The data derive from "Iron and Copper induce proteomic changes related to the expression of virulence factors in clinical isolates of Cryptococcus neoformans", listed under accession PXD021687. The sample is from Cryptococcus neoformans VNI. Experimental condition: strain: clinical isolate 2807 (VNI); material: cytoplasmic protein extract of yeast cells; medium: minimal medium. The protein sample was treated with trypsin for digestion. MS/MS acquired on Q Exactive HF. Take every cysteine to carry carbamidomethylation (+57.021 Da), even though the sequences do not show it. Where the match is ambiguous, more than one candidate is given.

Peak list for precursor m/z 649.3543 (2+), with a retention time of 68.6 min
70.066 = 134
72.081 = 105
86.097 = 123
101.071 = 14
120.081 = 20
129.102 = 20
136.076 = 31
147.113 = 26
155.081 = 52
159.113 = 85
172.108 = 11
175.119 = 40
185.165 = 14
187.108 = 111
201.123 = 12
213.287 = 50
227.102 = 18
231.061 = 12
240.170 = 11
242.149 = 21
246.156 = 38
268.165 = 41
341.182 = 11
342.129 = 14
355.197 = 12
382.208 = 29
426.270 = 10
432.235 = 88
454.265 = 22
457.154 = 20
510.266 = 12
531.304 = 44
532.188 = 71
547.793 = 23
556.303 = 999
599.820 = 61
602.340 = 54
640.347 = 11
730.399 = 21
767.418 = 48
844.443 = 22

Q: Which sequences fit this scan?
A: VSPGLNQAVWAR
Certainty: very high

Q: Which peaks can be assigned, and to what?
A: 70.066 [immonium P]; 72.081 [immonium V]; 86.097 [immonium L/I]; 101.071 [immonium Q]; 155.081 [internal-PG]; 159.113 [a2]; 175.119 [y1]; 187.108 [b2]; 246.156 [y2]; 268.165 [internal-PGL]; 341.182 [b4]; 355.197 [internal-SPGL]; 382.208 [internal-PGLN]; 426.270 [a5]; 432.235 [y3]; 454.265 [b5]; 510.266 [internal-PGLNQ]; 531.304 [y4]; 547.793 [y10-NH3++]; 556.303 [y10++]; 599.820 [y11++]; 602.340 [y5]; 640.347 [parent-H2O++]; 730.399 [y6]; 844.443 [y7]

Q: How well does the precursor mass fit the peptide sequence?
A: The m/z calculates to 649.3542, so the error is +0.1 ppm.